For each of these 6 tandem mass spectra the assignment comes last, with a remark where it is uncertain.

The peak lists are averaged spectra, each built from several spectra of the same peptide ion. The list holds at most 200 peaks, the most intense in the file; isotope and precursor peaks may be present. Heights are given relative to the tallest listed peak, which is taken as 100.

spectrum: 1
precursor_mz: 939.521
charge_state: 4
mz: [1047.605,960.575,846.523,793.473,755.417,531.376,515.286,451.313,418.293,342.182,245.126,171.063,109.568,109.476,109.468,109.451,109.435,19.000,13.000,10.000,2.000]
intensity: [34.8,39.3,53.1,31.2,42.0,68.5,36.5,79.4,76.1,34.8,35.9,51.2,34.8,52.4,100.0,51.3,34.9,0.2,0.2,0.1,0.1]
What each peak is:
- int PF, 245.126
- int PPF, 342.182
- b1, 418.293
- y1, 451.313
- b2, 531.376
- y10^2, 755.417
- y4, 793.473
- b5, 846.523
- b6, 960.575
- b7, 1047.605
Top hit: (+304.21)-LISDLNSATLEADVDVVVSPPFVYIDQVK(+304.21) (confidence 0.90)

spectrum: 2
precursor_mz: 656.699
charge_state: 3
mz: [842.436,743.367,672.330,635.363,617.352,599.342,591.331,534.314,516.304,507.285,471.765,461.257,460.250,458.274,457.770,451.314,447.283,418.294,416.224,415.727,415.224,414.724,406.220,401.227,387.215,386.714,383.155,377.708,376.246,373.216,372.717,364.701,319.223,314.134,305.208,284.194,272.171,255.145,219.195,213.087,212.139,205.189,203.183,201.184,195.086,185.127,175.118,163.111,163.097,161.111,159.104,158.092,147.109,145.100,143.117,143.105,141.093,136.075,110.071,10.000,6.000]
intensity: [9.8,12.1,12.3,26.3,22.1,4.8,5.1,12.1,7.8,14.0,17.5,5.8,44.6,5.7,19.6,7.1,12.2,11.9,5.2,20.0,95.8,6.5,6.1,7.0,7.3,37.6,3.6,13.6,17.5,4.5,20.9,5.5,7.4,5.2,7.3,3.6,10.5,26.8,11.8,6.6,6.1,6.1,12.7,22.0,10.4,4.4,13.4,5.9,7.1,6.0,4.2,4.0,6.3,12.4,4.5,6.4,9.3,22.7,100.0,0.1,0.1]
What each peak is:
- H immonium, 110.071
- y1-NH3, 158.092
- y1, 175.118
- int IA, 185.127
- int HG, 195.086
- int PD, 213.087
- y2-NH3, 255.145
- y2, 272.171
- int ALV, 284.194
- tag ion, 305.208
- int PDT, 314.134
- b1, 376.246
- b5-H2O^2, 377.708
- b5^2, 386.714
- b5^2+i, 387.215
- b6-H2O^2, 406.220
- b6^2, 415.224
- b6^2+i, 415.727
- b6^2+2i, 416.224
- b2, 447.283
- y4, 460.250
- y4+i, 461.257
- b7^2, 471.765
- b8^2, 507.285
- b3-H2O, 516.304
- b3, 534.314
- b4-H2O, 617.352
- b4, 635.363
- y6, 672.330
- y7, 743.367
- y8, 842.436
Top hit: (+304.21)-AASTHGIALVAPDTSPR (confidence 0.99)

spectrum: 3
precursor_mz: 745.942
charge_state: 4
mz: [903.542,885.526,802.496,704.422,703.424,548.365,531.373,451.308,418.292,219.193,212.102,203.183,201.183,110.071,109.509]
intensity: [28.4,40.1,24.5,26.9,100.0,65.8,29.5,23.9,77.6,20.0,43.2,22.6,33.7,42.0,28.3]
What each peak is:
- H immonium, 110.071
- int PN, 212.102
- b1, 418.292
- y1, 451.308
- b2, 531.373
- y2, 548.365
- b4, 703.424
- b4+i, 704.422
- b5, 802.496
- b6-H2O, 885.526
- b6, 903.542
Top hit: (+304.21)-LLGDVTIANGGVMPNIHSLLLPK(+304.21) (confidence 0.90)

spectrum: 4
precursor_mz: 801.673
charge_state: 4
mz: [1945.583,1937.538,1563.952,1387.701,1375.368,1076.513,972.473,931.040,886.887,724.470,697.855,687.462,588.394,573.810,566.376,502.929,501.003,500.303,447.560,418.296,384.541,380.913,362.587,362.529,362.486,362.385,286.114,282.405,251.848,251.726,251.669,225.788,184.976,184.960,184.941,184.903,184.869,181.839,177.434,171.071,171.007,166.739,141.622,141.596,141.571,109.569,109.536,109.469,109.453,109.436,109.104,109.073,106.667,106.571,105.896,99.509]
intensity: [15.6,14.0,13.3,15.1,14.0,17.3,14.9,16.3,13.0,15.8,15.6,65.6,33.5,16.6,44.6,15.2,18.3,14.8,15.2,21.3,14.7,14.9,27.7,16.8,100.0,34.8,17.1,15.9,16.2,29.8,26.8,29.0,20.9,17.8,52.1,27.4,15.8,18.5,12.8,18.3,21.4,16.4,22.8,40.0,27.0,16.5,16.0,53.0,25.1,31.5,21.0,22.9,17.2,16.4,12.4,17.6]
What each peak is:
- b1, 418.296
- b3, 588.394
- b4, 687.462
- y14, 1387.701
Top hit: (+304.21)-ILGVPTSEC(+57.02)VVIEDALAGVQAAQAANM(+15.99)R (confidence 0.60)

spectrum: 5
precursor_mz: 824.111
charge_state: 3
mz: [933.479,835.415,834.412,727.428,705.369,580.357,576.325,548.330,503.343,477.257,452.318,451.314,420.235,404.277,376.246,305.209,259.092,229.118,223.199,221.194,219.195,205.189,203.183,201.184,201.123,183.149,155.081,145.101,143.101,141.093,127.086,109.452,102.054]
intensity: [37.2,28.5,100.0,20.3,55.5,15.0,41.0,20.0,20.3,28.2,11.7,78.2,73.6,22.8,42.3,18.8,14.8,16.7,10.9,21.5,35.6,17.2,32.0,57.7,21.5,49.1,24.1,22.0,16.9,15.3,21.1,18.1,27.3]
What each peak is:
- E immonium, 102.054
- int GP-CO, 127.086
- int GP, 155.081
- int LS, 201.123
- int VE, 229.118
- int EE, 259.092
- tag ion, 305.209
- b1, 420.235
- y1, 451.314
- y1+i, 452.318
- b2, 477.257
- a3, 548.330
- b3, 576.325
- y2, 580.357
- b4, 705.369
- y3, 727.428
- b5, 834.412
- b5+i, 835.415
- b6, 933.479
Top hit: (+304.21)-N(+0.98)GVEEVLDLGPLSDFEK(+304.21) (confidence 0.99)

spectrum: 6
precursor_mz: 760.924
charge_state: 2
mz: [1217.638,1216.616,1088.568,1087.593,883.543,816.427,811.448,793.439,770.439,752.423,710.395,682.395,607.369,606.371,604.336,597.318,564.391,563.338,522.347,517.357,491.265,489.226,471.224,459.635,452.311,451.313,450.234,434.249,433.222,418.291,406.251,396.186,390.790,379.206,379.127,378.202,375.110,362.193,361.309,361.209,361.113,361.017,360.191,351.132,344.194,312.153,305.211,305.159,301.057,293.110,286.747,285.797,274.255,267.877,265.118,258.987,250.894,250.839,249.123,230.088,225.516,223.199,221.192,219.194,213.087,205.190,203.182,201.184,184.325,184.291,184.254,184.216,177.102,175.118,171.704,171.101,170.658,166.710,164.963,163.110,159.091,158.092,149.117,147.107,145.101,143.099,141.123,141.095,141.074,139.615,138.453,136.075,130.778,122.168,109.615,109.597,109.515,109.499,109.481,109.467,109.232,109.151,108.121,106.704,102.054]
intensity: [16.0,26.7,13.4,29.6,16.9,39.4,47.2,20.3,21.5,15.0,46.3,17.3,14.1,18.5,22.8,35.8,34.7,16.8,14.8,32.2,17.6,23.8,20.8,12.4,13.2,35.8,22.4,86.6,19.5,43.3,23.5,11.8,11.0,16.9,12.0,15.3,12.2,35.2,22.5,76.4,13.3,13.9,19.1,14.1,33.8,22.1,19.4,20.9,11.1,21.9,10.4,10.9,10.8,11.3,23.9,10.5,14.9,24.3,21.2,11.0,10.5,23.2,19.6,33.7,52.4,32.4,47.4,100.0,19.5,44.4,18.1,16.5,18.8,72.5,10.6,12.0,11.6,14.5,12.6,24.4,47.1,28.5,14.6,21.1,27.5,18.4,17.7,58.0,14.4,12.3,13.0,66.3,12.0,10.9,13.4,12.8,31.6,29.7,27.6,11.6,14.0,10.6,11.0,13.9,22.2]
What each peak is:
- E immonium, 102.054
- Y immonium, 136.075
- y1-NH3, 158.092
- y1, 175.118
- y2-NH3, 305.159
- tag ion, 305.211
- int YLT-H2O, 360.191
- y3-NH3, 362.193
- int YLT, 378.202
- y3, 379.206
- a1, 406.251
- y4-NH3, 433.222
- b1, 434.249
- y4, 450.234
- y5, 563.338
- b2, 597.318
- a3, 682.395
- b3, 710.395
- p-NH3^2, 752.423
- b4-H2O, 793.439
- b4, 811.448
- y9, 1087.593
Top hit: (+304.21)-EYLTFLAGFR (confidence 0.99)

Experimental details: The biological source of the sample is Arabidopsis thaliana. Fragmentation | HCD.